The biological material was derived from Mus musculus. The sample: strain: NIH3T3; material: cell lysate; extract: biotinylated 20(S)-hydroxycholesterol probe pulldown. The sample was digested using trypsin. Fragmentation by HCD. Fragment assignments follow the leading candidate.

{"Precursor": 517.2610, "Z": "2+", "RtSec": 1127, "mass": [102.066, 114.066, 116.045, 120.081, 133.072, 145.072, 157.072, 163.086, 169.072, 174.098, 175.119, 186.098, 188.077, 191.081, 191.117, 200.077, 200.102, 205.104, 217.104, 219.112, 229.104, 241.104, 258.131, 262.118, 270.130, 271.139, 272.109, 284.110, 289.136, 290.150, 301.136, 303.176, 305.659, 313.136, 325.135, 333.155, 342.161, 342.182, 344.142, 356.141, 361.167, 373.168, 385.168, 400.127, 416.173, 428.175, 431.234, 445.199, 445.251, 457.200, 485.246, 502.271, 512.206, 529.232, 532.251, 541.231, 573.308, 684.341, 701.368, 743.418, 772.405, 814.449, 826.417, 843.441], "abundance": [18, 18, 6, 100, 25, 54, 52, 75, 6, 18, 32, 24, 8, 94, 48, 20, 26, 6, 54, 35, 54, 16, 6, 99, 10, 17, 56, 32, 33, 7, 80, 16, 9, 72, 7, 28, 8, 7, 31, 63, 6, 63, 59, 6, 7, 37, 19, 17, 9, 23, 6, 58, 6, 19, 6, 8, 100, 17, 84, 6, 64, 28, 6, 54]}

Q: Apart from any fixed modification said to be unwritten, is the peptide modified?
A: Yes, the peptide is modified: carbamylation on the N-terminus.

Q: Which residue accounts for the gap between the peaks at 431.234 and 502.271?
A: The peaks are 71.037 apart, matching alanine (A) with residue mass 71.037.

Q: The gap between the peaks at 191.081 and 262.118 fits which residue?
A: The gap equals 71.037 and corresponds to alanine (A), which has a residue mass of 71.037.

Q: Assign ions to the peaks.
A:
175.119: y1 +R
303.176: y2 +Q
431.234: y3 +Q
502.271: y4 +A
573.308: y5 +A
701.368: y6 +Q
772.405: y7 +A
843.441: y8 +A
191.081: b1 +[Carbamyl]-F
262.118: b2 +A
333.155: b3 +A
532.251: b5 +QA
485.246: y4-NH3
684.341: y6-NH3
826.417: y8-NH3
163.086: a1
200.102: int(AQ)
271.139: int(AAQ)
120.081: immonium F

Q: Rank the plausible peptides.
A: [Carbamyl]-FAAQAAQQR
Assignment confidence: 90%
Other possibilities: none